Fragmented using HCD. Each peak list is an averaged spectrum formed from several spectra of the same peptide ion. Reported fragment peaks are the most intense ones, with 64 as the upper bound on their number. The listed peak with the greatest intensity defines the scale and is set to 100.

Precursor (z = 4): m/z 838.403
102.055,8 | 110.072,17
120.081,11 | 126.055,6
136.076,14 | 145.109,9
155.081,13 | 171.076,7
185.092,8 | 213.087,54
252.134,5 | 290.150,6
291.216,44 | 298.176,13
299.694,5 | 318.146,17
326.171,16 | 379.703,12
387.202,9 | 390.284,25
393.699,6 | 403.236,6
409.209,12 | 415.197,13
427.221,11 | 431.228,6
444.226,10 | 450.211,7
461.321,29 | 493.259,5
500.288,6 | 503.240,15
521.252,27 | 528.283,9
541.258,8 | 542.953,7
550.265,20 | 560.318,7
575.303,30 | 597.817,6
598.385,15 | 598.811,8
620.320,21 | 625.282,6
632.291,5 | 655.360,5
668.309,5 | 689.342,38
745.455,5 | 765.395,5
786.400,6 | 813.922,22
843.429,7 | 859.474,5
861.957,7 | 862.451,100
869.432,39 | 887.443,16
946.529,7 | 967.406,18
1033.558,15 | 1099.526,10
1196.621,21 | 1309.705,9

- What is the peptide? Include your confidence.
  [+144.1021]-MSSAVS[+79.9663]PTPDITSEPPGYIYSSNFHAVK[+144.1021]
Confidence in the match: confident

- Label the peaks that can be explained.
  * 102.06 = E immonium
* 110.07 = H immonium
* 120.08 = F immonium
* 136.08 = Y immonium
* 145.11 = intact tag
* 155.08 = PG internal
* 185.09 = PD-CO internal
* 213.09 = PD internal
* 252.13 = PPG internal
* 291.22 = y1
* 299.69 = y4^2+
* 318.15 = PGY internal
* 326.17 = PDI internal
* 390.28 = y2
* 415.20 = PPGY internal
* 427.22 = TPDI internal
* 431.23 = PGYI internal
* 450.21 = b3
* 461.32 = y3
* 493.26 = a4
* 503.24 = b4-H2O
* 521.25 = b4
* 528.28 = PPGYI internal
* 542.95 = y13^3+
* 575.30 = y14^3+
* 598.39 = y4
* 598.81 = y9^2+
* 620.32 = b5
* 655.36 = y10^2+
* 689.34 = b6-H3PO4
* 745.46 = y5
* 765.40 = y12^2+
* 786.40 = b7-H3PO4
* 813.92 = y13^2+
* 862.45 = y14^2+
* 887.44 = b8-H3PO4
* 946.53 = y7
* 967.41 = b8-H2O
* 1033.56 = y8
* 1099.53 = b10-H3PO4
* 1196.62 = y9
* 1309.71 = y10

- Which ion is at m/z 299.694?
  The peak at m/z 299.694 is assigned to y4^2+, which represents the last 4 residues (HAVK), charge 2+.

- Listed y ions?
  y1, y2, y3, y4, y5, y7, y8, y9, y10, y12, y13 and y14.